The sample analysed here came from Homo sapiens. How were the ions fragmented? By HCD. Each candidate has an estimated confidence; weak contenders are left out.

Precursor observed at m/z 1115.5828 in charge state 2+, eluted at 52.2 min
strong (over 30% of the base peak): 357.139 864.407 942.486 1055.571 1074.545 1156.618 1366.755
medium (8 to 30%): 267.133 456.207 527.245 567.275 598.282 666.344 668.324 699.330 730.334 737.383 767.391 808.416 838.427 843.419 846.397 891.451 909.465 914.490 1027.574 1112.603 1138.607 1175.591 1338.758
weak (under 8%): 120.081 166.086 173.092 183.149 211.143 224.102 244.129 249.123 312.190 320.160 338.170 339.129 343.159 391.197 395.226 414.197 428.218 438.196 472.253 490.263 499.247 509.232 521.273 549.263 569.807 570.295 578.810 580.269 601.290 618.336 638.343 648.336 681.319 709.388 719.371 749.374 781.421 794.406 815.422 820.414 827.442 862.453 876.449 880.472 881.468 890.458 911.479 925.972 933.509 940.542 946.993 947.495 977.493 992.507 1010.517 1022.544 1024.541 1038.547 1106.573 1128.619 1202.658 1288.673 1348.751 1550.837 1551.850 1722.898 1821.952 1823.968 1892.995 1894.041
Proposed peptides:
  DSLREELVITPLPSGDVAATF, near certain
Modified residues: none | Molecular formula: C99H160N24O34 | Calculated monoisotopic mass: 2229.1529 Da | Bond coverage: 15 of 20 | Protein's organism: Homo sapiens
Peak labels: b9 at 1055.571 | b10 at 1156.618 | b12 at 1366.755 | b8 at 942.486 | y9 at 864.407 | int. PSGD at 357.139 | y11 at 1074.545 | y12 at 1175.591 | b7 at 843.419 | int. PSGDVA at 527.245 | int. PSGDV at 456.207 | a9 at 1027.574 | a12 at 1338.758 | b10-18 at 1138.607 | y2 at 267.133 | b6 at 730.334 | int. PLPSGD at 567.275 | y9-18 at 846.397 | a8 at 914.490 | a10 at 1128.619 | y4-18 at 391.197 | int. AT at 173.092 | b16 at 1722.898 | y3-18 at 320.160 | b17 at 1821.952 | b10-17^2 at 570.295 | y1 at 166.086 | b18 at 1892.995 | int. AAT at 244.129 | b18^2 isotope at 947.495 | int. PL-28 at 183.149 | b10-18^2 at 569.807 | b4 at 472.253 | y2-18 at 249.123 | b14 isotope at 1551.850 | y13 at 1288.673 | b17^2 at 911.479 | b14 at 1550.837 | int. ITP at 312.190 | a7 at 815.422 | precursor-18^2 at 1106.573 | int. PL at 211.143 | int. GDVA at 343.159 | y10 at 977.493 | b12-18 at 1348.751 | b10^2 at 578.810 | immonium F at 120.081 | b9-17 at 1038.547 | y5-18 at 490.263 | y3 at 338.170 | b5 at 601.290 | b18^2 at 946.993 | int. PLPS at 395.226 | b11-18^2 at 618.336